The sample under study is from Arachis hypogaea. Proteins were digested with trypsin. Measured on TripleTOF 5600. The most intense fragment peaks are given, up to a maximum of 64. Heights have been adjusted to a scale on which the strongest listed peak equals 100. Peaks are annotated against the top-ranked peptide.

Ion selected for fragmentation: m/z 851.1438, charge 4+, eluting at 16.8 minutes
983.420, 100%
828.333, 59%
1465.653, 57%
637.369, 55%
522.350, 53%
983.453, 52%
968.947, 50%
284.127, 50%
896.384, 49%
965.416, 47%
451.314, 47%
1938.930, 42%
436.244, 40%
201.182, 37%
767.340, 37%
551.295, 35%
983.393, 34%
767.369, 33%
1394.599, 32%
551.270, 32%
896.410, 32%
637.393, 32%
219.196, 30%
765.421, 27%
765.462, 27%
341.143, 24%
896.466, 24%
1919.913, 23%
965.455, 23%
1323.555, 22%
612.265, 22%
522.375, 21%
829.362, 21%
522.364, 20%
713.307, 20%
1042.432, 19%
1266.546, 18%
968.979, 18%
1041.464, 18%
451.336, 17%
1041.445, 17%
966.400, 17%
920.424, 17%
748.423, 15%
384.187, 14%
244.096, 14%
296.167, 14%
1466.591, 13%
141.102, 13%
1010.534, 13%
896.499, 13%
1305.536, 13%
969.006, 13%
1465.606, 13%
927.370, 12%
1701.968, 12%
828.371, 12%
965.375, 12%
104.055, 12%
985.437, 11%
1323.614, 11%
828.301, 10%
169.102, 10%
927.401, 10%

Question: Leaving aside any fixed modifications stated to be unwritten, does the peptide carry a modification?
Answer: Yes, it is modified: an iTRAQ 8-plex tag on the N-terminus and an iTRAQ 8-plex tag on K27.

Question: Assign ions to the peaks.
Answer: y1 +K(+304.21) at 451.314, y2 +A at 522.350, y3 +D at 637.393, y5 +MQ at 896.466, y6 +N at 1010.534, y14^2 at 920.424, y15^2 +P at 968.979, b2 +(+304.21)-MD at 551.270, b4 +TD at 767.369, b5 +E at 896.410, b6 +S at 983.420, b9 +PAD at 1266.546, b10 +G at 1323.555, b11 +A at 1394.599, b12 +A at 1465.653, y4-17 at 748.423, y15-17 at 1919.913, b6-18 at 965.416, b10-18 at 1305.536, internal-PADG at 341.143, imm M at 104.055

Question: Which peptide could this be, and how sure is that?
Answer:
  (+304.21)-MDTDESPADGAAPPTSNDTDVNMQDAK(+304.21) (very high)

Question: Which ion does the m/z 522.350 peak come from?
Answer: Ion: y2. m/z: 522.350. Corresponds to the last 2 residues (AK), charge 1+.

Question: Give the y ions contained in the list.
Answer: y1, y2, y3, y5, y6, y14 and y15.

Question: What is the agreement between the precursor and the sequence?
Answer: We calculate m/z 851.1447, so the error is -1.0 ppm.

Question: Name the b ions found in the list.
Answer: b2, b4, b5, b6, b9, b10, b11 and b12.